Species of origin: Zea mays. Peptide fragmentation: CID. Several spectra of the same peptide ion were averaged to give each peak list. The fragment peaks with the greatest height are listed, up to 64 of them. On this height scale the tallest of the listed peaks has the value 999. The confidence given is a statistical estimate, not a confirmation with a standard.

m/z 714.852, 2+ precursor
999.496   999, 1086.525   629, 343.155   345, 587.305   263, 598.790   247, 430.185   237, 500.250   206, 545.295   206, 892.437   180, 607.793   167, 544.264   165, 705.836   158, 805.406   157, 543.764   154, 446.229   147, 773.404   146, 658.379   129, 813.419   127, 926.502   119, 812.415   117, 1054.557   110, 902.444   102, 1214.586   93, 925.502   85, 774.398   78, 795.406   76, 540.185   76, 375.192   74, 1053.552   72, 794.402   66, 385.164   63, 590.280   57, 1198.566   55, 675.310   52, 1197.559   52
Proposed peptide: DVQSPEDIVAAER [near certain]
Share of listed intensity explained: 73%; Bonds covered: 9 of 12
Fragment annotation: 343.155 b3, 375.192 y3, 430.185 b4, 446.229 y4, 500.250 y9^2, 543.764 y10^2, 544.264 y10^2 M+1, 545.295 y5, 598.790 y11-H2O^2, 607.793 y11^2, 658.379 y6, 705.836 prec-H2O^2, 773.404 y7, 774.398 y7 M+1, 902.444 y8, 999.496 y9, 1086.525 y10, 1197.559 y11-NH3, 1198.566 y11-NH3 M+1, 1214.586 y11